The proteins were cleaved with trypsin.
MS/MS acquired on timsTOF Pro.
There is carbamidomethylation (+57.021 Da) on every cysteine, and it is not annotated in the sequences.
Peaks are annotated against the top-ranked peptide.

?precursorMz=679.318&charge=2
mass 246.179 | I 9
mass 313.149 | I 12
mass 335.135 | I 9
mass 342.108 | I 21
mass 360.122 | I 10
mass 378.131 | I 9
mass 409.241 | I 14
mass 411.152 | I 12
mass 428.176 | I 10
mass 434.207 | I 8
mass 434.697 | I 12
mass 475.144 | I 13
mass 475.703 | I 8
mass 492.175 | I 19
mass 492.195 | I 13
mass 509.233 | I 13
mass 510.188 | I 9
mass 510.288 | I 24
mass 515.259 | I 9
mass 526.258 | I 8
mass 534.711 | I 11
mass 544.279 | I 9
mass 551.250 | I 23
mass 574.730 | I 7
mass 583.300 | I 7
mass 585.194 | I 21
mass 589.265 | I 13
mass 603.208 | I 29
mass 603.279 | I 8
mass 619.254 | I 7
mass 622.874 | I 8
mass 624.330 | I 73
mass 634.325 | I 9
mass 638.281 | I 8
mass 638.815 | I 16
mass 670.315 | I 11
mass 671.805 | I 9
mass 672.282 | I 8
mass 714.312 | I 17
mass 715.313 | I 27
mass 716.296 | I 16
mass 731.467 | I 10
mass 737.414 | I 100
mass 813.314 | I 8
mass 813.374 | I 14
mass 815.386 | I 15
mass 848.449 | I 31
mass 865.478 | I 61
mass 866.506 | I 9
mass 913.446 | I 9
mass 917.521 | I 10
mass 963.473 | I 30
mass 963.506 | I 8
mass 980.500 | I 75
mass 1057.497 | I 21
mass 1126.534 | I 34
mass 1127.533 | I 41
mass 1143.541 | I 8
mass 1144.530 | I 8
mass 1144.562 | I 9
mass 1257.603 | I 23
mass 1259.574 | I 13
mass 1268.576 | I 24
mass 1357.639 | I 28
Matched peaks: 246.179 [y2 +VK] | 409.241 [y3 +Y] | 510.288 [y4 +T] | 624.330 [y5 +N] | 737.414 [y6 +I] | 865.478 [y7 +Q] | 980.500 [y8 +D] | 1127.533 [y9 +M[+15.9949]] | 378.131 [b3 +ETM[+15.9949]] | 848.449 [y7-NH3] | 963.473 [y8-NH3] | 360.122 [b3-H2O] | 475.144 [b4-H2O] | 603.208 [b5-H2O] | 670.315 [prec-H2O^2] | 492.175 [int(TM[+15.9949]DQ)]
Best match: ETM[+15.9949]DQINTYVK
How sure: 0.99
PTMs: oxidation on M3; Calculated mass: 1356.6231 Da; Intensity explained: 47%; Cleavages seen: 8 of 10; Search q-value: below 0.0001; Precursor neutral mass: 1356.621 Da